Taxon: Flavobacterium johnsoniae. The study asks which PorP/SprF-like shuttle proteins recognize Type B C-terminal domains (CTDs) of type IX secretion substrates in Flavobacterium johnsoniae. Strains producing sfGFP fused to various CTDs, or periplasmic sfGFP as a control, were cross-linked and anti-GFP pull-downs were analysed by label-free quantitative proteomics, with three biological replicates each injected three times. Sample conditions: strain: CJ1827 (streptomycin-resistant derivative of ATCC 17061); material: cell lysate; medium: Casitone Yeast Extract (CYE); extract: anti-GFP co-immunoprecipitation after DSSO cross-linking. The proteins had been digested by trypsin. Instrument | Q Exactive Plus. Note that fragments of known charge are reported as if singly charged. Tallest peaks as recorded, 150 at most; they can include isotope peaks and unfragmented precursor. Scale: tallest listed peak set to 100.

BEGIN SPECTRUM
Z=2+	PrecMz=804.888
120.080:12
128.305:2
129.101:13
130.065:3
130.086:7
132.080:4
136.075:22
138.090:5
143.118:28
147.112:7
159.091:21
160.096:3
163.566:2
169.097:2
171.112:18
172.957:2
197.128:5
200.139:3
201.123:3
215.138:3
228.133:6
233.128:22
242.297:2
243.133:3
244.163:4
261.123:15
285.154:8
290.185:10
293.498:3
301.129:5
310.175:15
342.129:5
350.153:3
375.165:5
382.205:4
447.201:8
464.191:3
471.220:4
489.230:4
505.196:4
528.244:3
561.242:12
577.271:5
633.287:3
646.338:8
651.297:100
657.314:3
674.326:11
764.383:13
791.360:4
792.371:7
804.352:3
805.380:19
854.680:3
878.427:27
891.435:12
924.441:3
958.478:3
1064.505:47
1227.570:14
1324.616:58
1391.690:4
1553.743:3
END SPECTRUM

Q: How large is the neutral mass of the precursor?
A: 1607.761 Da [(m/z − 1.00728) × 2].

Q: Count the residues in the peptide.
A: Residue count: 13.

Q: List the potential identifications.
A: GLNPYWNIPDEYK
Reliability: 0.99

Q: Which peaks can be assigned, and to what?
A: y1-H2O+ = 129.10 | y1-NH3+ = 130.09 | imm. Y = 136.08 | a2+ = 143.12 | y1+ = 147.11 | imm. W = 159.09 | imm. W iso1 = 160.10 | b2+ = 171.11 | int. LN-CO = 200.14 | int. LN = 228.13 | int. PY-CO = 233.13 | int. PY = 261.12 | b3+ = 285.15 | int. WN = 301.13 | y2+ = 310.18 | int. PDE = 342.13 | int. NPY = 375.17 | b4+ = 382.21 | int. PYW = 447.20 | int. YWN = 464.19 | int. PDEY = 505.20 | b5-NH3+ = 528.24 | int. NPYW = 561.24 | int. YWNI = 577.27 | y5-H2O+ = 633.29 | y5+ = 651.30 | int. PYWNI = 674.33 | y6+ = 764.38 | y7+ = 878.43 | b8+ = 958.48 | y8+ = 1064.51 | y9+ = 1227.57 | y10+ = 1324.62

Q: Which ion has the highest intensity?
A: The signal at m/z 651.297 is annotated y5+: the last 5 residues (PDEYK), charge 1+.

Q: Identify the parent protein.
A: Protein involved in gliding motility SprC (SAMN05444388_108160, A0A1M5RIS8), residues 412 to 424 (other genes whose proteins hold it: 1).

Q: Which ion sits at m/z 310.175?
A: The ion y2+ gives the peak at m/z 310.175; it corresponds to the last 2 residues (YK), charge 1+.

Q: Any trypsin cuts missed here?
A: Count: 0.